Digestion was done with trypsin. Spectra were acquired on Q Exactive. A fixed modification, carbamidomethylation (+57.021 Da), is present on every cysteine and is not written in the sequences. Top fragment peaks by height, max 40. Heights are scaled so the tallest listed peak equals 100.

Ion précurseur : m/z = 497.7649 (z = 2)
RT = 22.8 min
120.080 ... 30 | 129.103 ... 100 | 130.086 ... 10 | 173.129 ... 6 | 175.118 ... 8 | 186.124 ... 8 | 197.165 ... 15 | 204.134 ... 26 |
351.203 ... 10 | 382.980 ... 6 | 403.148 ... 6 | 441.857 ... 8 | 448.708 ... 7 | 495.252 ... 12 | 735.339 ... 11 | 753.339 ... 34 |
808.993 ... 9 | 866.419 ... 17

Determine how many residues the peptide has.
Residues: 9.

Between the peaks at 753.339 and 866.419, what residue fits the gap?
The spacing of 113.080 matches leucine or isoleucine (L/I), whose residue mass is 113.084.

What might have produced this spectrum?
KIEESGFGK
Probability correct: 99%

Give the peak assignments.
129.103 = y1-18 | 753.339 = y7 | 120.080 = imm. F | 204.134 = y2 | 866.419 = y8 | 495.252 = y5 | 735.339 = y7-18 | 351.203 = y3 | 130.086 = y1-17 | 186.124 = y2-18

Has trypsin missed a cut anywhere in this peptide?
1 skipped, after K1.

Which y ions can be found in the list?
y2, y3, y5, y7 and y8.

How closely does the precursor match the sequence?
The deviation from the calculated m/z of 497.7638 is +2.1 ppm.